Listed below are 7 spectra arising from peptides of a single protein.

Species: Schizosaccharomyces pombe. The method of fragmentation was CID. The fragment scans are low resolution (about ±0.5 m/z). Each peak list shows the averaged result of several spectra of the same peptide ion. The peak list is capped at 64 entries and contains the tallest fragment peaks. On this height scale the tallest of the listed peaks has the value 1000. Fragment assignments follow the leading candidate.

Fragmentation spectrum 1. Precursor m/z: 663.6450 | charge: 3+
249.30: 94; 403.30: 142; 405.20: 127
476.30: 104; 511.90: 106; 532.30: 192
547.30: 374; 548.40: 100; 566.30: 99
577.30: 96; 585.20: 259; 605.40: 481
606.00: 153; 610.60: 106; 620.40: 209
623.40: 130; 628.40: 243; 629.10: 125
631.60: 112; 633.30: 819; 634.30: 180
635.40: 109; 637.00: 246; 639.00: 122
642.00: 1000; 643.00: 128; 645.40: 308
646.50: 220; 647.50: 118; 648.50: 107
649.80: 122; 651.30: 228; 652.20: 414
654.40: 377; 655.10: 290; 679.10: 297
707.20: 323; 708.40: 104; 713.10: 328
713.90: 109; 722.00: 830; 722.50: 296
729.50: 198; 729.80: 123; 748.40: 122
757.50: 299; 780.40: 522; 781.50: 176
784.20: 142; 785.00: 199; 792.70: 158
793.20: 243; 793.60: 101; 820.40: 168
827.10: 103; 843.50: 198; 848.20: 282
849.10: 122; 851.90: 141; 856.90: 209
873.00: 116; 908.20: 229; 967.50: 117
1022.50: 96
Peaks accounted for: 403.30 [y3 +VER]; 532.30 [y4 +E]; 633.30 [y5 +T]; 780.40 [y6 +F]; 1022.50 [y8 +NQ]; 511.90 [y8^2]; 585.20 [y9^2 +M(ox)]; 642.00 [y10^2 +L]; 722.00 [y11^2 +C(cam)]; 757.50 [y12^2 +A]; 856.90 [y14^2 +QA]; 405.20 [b3 +YIQ]; 476.30 [b4 +A]; 547.30 [b5 +A]; 707.20 [b6 +C(cam)]; 820.40 [b7 +L]; 967.50 [b8 +M(ox)]; 605.40 [b10^2 +NQ]; 729.50 [b12^2 +FT]; 843.50 [b14^2 +EV]; 548.40 [b5 iso1]; 634.30 [y5 iso1]; 781.50 [y6 iso1]
Likeliest peptide: YIQAAC(cam)LM(ox)NQFTEVER (prob. 0.99)

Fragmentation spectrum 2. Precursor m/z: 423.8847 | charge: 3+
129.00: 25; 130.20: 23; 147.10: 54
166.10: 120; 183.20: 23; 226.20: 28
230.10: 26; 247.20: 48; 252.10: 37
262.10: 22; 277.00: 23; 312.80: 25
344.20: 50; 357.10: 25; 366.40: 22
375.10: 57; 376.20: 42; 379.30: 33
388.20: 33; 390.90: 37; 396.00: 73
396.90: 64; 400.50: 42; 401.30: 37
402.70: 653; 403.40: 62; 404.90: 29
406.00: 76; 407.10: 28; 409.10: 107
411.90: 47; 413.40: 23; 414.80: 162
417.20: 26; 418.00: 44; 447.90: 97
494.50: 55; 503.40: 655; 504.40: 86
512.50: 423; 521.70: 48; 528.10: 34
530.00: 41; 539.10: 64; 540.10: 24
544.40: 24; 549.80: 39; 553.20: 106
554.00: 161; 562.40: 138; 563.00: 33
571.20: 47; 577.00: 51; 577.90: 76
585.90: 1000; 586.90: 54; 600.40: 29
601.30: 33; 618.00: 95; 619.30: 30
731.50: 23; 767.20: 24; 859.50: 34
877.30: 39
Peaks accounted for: 147.10 [y1 +K]; 262.10 [y2 +D]; 503.40 [y4 +KL]; 618.00 [y5 +D]; 447.90 [y7^2 +YI]; 512.50 [y8^2 +E]; 585.90 [y9^2 +M(ox)]; 539.10 [b4]; 767.20 [b6 +ID]; 562.40 [b9^2 +KLD]; 553.20 [b9-H2O^2]; 554.00 [b9-NH3^2]; 504.40 [y4 iso1]; 540.10 [b4 iso1]
Likeliest peptide: VM(ox)EYIDKLDK (prob. 0.99)

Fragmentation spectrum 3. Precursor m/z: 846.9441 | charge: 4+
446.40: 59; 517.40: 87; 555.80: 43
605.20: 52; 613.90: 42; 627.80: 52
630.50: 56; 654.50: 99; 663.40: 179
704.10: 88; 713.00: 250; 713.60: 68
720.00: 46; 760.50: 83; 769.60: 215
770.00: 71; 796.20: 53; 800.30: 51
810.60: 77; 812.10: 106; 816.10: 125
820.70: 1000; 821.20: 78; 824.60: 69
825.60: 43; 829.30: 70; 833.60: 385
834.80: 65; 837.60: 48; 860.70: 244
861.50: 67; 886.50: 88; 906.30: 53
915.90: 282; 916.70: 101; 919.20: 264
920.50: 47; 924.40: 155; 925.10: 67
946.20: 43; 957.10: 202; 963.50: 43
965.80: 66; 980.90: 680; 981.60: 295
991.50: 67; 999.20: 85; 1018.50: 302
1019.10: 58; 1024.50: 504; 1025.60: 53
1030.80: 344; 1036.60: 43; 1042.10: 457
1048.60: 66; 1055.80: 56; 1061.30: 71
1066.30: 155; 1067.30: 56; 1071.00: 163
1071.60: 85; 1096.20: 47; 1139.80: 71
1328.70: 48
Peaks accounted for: 446.40 [y4]; 517.40 [y5 +A]; 630.50 [y6 +L]; 812.10 [y15^2]; 860.70 [y16^2 +P]; 924.40 [y17^2 +Q]; 1030.80 [y19^2 +VI]; 1066.30 [y20^2 +A]; 1139.80 [y21^2 +F]; 1036.60 [b10]; 627.80 [b12^2 +AF]; 663.40 [b13^2 +A]; 713.00 [b14^2 +V]; 769.60 [b15^2 +I]; 833.60 [b16^2 +Q]; 1328.70 [b25^2]; 886.50 [b25^3]; 919.20 [b26^3 +V]; 957.10 [b27^3 +L]; 1042.10 [b30^3 +ALA]; 1071.00 [b31^3 +S]; 760.50 [y21^3 or b15-H2O^2]; 980.90 [y18^2 or b28^3]; 1018.50 [b29^3 or b10-H2O]; 1024.50 [b20^2 or y29^3]
Likeliest peptide: VSQPLESHASAFAVIQPEGVDHEVQVLALASR (prob. 0.99)

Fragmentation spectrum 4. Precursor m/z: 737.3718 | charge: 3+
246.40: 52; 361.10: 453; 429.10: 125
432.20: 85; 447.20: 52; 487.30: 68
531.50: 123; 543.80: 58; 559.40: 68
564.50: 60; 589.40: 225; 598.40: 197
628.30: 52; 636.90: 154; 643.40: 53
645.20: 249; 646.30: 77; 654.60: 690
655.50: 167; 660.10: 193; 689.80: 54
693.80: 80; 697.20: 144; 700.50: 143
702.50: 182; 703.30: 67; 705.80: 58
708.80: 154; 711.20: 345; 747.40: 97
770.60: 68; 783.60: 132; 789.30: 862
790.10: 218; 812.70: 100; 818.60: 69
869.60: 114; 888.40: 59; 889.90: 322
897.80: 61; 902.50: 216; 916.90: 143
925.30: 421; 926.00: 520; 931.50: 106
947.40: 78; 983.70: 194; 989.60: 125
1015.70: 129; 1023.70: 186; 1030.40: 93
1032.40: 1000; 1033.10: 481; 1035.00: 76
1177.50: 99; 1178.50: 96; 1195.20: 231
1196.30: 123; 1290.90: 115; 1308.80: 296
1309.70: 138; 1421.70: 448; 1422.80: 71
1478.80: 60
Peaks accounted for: 361.10 [y3 +DVK]; 432.20 [y4 +A]; 645.20 [y6 +NV]; 789.30 [y8 +GS]; 902.50 [y9 +I]; 1015.70 [y10 +L]; 697.20 [y13^2 +ETF]; 947.40 [b8]; 1195.20 [b10 +TF]; 598.40 [b10^2]; 654.60 [b11^2 +L]; 1421.70 [b12 +I]; 711.20 [b12^2]; 1478.80 [b13 +G]; 783.60 [b14^2 +S]; 889.90 [b16^2 +NV]; 925.30 [b17^2 +A]; 1032.40 [b19^2 +DV]; 628.30 [y6-NH3]; 1030.40 [b9-H2O]; 1177.50 [b10-H2O]; 589.40 [b10-H2O^2]; 702.50 [b12-H2O^2]; 1023.70 [b19-H2O^2]; 429.10 [a4]; 646.30 [y6 iso1]; 1196.30 [b10 iso1]; 1422.80 [b12 iso1]
Likeliest peptide: TNQLTEMETFLIGSNVADVK (prob. 0.99)

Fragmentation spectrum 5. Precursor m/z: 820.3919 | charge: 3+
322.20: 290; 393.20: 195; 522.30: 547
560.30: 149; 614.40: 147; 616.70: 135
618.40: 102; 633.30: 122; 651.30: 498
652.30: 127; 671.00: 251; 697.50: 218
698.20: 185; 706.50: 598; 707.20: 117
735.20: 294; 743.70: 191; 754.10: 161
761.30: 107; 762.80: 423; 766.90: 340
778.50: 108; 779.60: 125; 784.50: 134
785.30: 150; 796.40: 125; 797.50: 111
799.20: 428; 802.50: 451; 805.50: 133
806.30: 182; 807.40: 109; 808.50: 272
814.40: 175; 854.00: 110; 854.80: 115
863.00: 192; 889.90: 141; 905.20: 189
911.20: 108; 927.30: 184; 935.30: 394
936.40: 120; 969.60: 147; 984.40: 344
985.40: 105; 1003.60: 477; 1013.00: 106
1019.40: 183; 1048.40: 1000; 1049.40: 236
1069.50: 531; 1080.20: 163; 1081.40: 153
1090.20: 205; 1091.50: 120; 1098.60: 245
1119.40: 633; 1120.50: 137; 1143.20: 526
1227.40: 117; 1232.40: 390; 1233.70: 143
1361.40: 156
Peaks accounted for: 322.20 [y2 +FR]; 393.20 [y3 +A]; 522.30 [y4 +E]; 651.30 [y5 +E]; 927.30 [y7 +LY]; 984.40 [y8 +G]; 1227.40 [y10 +EN]; 614.40 [y10^2]; 671.00 [y11^2 +I]; 706.50 [y12^2 +A]; 762.80 [y13^2 +I]; 863.00 [y15^2 +AE]; 735.20 [b6]; 806.30 [b7 +A]; 935.30 [b8 +E]; 1048.40 [b9 +I]; 1119.40 [b10 +A]; 560.30 [b10^2]; 1232.40 [b11 +I]; 616.70 [b11^2]; 766.90 [b14^2 +ENG]; 905.20 [b16^2 +LY]; 969.60 [b17^2 +E]; 1069.50 [b19^2 +EA]; 1143.20 [b20^2 +F]; 854.00 [y15-H2O^2]; 1091.50 [y19^2 or a10]; 652.30 [y5 iso1]; 807.40 [b7 iso1]; 936.40 [b8 iso1]; 985.40 [y8 iso1]; 1049.40 [b9 iso1]; 1120.50 [b10 iso1]
Likeliest peptide: YDVDEIAEIAIENGLYEEAFR (prob. 0.99)

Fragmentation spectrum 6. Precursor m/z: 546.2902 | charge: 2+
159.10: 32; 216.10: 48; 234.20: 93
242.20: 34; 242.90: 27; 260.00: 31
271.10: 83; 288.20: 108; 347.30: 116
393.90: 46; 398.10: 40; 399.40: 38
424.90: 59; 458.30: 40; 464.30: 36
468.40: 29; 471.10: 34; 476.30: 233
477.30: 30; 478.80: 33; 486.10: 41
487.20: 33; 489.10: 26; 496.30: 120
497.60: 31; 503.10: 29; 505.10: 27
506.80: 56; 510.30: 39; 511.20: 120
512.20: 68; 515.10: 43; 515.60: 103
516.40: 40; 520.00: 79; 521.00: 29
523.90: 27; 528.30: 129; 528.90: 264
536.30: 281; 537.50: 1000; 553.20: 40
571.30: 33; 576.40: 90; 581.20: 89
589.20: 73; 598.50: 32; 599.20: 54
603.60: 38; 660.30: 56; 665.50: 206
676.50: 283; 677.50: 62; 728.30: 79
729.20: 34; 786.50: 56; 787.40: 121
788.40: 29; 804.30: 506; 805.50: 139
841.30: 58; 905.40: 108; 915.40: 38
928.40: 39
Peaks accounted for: 234.20 [y2 +SK]; 347.30 [y3 +L]; 476.30 [y4 +E]; 676.50 [y6 +SI]; 804.30 [y7 +Q]; 905.40 [y8 +T]; 288.20 [b2 +WT]; 216.10 [y2-H2O]; 458.30 [y4-H2O]; 571.30 [y5-H2O]; 786.50 [y7-H2O]; 787.40 [y7-NH3]; 398.10 [b3-H2O]; 728.30 [b6-NH3]; 928.40 [b8-NH3]; 537.50 [precursor-H2O^2]; 477.30 [y4 iso1]; 677.50 [y6 iso1]; 729.20 [b6-NH3 iso1]; 788.40 [y7-NH3 iso1]
Likeliest peptide: WTQSIELSK (prob. 0.99)

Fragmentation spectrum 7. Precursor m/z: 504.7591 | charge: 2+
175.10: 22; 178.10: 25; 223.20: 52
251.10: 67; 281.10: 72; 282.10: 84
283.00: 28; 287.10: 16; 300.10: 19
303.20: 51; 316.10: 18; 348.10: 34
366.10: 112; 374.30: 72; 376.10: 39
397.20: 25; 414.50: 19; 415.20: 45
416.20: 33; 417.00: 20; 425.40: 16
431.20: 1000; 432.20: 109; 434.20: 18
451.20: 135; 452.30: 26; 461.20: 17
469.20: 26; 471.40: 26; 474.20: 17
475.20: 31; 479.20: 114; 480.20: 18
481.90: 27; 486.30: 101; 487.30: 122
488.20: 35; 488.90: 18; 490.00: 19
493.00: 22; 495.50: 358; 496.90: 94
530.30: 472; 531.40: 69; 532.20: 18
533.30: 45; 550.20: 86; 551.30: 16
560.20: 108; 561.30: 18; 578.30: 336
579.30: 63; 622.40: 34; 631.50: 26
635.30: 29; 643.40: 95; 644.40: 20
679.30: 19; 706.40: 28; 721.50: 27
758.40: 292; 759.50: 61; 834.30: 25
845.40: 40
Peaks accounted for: 175.10 [y1 +R]; 303.20 [y2 +Q]; 374.30 [y3 +A]; 431.20 [y4 +G]; 530.30 [y5 +V]; 643.40 [y6 +L]; 758.40 [y7 +D]; 845.40 [y8 +S]; 251.10 [b2 +YS]; 366.10 [b3 +D]; 479.20 [b4 +L]; 578.30 [b5 +V]; 635.30 [b6 +G]; 706.40 [b7 +A]; 834.30 [b8 +Q]; 348.10 [b3-H2O]; 461.20 [b4-H2O]; 560.20 [b5-H2O]; 223.20 [a2]; 451.20 [a4]; 495.50 [precursor-H2O^2]; 432.20 [y4 iso1]; 480.20 [b4 iso1]; 531.40 [y5 iso1]; 561.30 [b5-H2O iso1]; 579.30 [b5 iso1]; 644.40 [y6 iso1]; 759.50 [y7 iso1]
Likeliest peptide: YSDLVGAQR (prob. 0.99)

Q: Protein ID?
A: Probable clathrin heavy chain (chc1, Q10161).